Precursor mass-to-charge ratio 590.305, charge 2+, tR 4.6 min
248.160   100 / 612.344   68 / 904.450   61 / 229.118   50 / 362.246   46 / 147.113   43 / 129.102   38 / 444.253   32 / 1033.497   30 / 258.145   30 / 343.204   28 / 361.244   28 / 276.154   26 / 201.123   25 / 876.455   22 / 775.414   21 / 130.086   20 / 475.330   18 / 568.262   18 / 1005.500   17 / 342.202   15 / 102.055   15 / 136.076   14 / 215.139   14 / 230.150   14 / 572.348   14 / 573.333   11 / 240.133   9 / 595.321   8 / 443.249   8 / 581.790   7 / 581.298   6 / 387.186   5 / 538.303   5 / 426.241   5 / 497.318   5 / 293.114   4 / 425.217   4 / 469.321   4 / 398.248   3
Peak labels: 147.113 -> y1 +K, 276.154 -> y2 +E, 568.262 -> y4 +YE, 398.248 -> b3 +RQL, 497.318 -> b4 +V, 612.344 -> b5 +D, 775.414 -> b6 +Y, 904.450 -> b7 +E, 1033.497 -> b8 +E, 129.102 -> y1-H2O, 130.086 -> y1-NH3, 258.145 -> y2-H2O, 387.186 -> y3-H2O, 595.321 -> b5-NH3, 469.321 -> a4, 876.455 -> a7, 1005.500 -> a8, 581.298 -> parent-H2O^2+, 581.790 -> parent-NH3^2+, 293.114 -> int. YE, 102.055 -> immonium E, 136.076 -> immonium Y
Proposed peptide: RQLVDYEEK
Certainty: 0.99
Alternative assignments: none
Modifications: none
Elemental formula: C51H82N14O18
Theoretical neutral mass: 1178.5932 Da
Bonds covered: 6 of 8
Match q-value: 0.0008

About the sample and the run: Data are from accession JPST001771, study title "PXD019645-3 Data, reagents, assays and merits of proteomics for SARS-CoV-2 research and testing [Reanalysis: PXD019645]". Sample details: material: cells. The digestion used trypsin. Data were collected on Orbitrap Fusion Lumos.